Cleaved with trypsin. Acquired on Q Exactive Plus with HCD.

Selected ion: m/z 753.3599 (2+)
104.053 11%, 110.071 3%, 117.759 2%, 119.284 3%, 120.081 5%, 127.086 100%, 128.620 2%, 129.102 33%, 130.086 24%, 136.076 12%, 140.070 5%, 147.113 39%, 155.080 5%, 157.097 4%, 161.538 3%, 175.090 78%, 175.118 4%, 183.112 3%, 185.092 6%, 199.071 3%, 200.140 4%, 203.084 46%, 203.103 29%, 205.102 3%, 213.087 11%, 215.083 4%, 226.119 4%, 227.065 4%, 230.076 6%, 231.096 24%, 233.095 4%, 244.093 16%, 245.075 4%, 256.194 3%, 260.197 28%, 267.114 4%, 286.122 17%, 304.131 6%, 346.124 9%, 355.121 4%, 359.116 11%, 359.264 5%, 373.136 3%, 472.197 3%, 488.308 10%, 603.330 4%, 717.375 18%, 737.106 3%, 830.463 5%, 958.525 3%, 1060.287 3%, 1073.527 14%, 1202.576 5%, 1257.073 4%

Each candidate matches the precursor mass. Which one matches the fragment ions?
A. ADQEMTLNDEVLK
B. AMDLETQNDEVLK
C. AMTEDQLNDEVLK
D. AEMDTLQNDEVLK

Option: C; peptide: AMTEDQLNDEVLK. Matched b and y ion counts: 7 for A, 7 for B, 12 for C and 7 for D.

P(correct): 0.99
Matched peaks: 147.113: y1, 260.197: y2, 359.264: y3, 488.308: y4, 603.330: y5, 717.375: y6, 830.463: y7, 958.525: y8, 1073.527: y9, 1202.576: y10, 203.084: b2, 304.131: b3, 129.102: y1-H2O, 130.086: y1-NH3, 286.122: b3-H2O, 175.090: a2, 203.103: internal TE-CO, 205.102: internal MT-CO, 213.087: internal TE-H2O, 215.083: internal MT-H2O, 227.065: internal ED-H2O, 230.076: internal ND, 231.096: internal TE, 233.095: internal MT, 244.093: internal DQ, 245.075: internal ED, 346.124: internal TED, 355.121: internal EDQ-H2O, 359.116: internal NDE, 373.136: internal EDQ, 104.053: M immonium